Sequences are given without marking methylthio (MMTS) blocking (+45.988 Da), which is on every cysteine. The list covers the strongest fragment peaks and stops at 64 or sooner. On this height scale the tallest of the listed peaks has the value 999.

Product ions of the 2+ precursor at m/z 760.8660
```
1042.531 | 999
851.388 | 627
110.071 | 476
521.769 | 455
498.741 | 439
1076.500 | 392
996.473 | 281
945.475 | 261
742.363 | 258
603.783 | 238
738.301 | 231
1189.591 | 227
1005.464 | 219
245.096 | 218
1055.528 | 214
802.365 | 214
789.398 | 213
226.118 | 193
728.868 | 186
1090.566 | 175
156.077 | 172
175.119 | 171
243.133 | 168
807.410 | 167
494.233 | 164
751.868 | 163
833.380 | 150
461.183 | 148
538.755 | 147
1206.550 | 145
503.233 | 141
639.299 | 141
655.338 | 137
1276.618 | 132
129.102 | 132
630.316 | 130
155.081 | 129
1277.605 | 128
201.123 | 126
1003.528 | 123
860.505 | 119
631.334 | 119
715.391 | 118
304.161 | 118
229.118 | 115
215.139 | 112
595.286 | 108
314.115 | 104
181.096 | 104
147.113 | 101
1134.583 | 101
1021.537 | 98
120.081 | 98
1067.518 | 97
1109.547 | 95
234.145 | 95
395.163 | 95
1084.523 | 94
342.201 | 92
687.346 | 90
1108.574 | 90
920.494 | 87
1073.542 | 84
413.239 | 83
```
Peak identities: 175.119 (y1 +R), 304.161 (y2 +E), 945.475 (y8), 1042.531 (y9 +P), 521.769 (y9^2+), 1189.591 (y10 +F), 687.346 (y12^2+ +PS), 245.096 (b2 +M[Oxidation]P), 181.096 (b2-64), 314.115 (b3-18), 461.183 (b4-18), 728.868 (precursor-64^2+), 120.081 (immonium F)
Plausible peptides: {"M[Oxidation]PSFPPNYGLPER": "high, 99%"}
Molecular formula: C69H101N17O20S
Precursor mass error: +3.0 ppm
Bonds covered: 7 of 12
From protein: NADH dehydrogenase [ubiquinone] 1 beta subcomplex subunit 7 (Ndufb7, D3ZLT1)
Residues: 22-34
Residues the ladder does not order: P6-P11

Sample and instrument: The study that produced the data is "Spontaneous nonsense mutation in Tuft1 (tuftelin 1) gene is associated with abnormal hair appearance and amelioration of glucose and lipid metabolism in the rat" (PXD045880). Material from Rattus norvegicus was analysed. enzyme=trypsin. For these measurements the instrument was Orbitrap Exploris 480 and fragmentation was done by HCD.